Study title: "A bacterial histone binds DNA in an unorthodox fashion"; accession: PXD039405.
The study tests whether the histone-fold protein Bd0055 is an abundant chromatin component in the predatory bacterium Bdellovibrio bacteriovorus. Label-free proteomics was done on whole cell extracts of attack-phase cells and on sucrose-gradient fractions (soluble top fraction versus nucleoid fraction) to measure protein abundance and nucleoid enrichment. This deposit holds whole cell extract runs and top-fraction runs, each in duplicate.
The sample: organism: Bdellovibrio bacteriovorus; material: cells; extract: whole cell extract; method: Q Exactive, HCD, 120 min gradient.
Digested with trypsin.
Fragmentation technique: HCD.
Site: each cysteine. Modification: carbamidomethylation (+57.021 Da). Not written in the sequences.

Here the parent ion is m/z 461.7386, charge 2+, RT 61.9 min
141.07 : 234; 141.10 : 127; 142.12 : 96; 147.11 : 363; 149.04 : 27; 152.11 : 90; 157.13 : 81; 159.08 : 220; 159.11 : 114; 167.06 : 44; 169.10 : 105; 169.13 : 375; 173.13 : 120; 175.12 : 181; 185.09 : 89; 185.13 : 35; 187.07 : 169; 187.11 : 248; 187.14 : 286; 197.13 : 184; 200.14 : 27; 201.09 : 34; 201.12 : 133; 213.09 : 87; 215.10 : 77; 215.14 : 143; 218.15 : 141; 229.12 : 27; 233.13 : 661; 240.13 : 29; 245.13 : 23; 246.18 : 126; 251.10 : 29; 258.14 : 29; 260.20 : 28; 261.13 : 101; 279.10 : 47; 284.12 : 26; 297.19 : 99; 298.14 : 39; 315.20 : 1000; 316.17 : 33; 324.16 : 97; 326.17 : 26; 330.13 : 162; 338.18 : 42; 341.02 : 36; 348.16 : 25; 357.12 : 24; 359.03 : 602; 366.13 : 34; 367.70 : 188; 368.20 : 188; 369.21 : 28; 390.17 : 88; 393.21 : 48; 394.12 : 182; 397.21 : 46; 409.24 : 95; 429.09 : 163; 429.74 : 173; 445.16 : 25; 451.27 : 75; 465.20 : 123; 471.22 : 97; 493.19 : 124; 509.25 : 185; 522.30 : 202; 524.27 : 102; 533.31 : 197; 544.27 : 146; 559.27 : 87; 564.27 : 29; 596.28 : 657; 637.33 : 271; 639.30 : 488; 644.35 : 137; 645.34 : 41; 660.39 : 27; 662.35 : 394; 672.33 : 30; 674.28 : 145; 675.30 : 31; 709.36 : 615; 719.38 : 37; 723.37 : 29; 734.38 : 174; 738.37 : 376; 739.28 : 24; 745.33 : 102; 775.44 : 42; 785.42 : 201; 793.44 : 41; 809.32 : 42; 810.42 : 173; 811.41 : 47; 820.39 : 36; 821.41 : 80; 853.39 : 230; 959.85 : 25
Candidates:
* M(ox)IEAFPAK [very high]
Theoretical neutral mass: 921.4630 Da; Mass error: -0.4 ppm; Explained intensity: 27%; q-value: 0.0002; Organism: Bdellovibrio bacteriovorus; Measured neutral mass: 921.463 Da
Fragment annotation: 147.11 -> y1, 218.15 -> y2, 315.20 -> y3, 533.31 -> y5, 662.35 -> y6, 775.44 -> y7, 261.13 -> b2, 390.17 -> b3, 200.14 -> y2-H2O, 201.12 -> y2-NH3, 297.19 -> y3-H2O, 197.13 -> b2-CH4SO, 326.17 -> b3-CH4SO, 397.21 -> b4-CH4SO, 544.27 -> b5-CH4SO, 233.13 -> a2, 429.74 -> parent-CH4SO++, 316.17 -> int(AFP), 348.16 -> int(EAF)
Further peaks fit a co-eluting peptide: ADVDDYVK (2+, m/z 462.72): 187.07 -> b2, 246.18 -> y2, 409.24 -> y3, 524.27 -> y4, 639.30 -> y5, 853.39 -> y7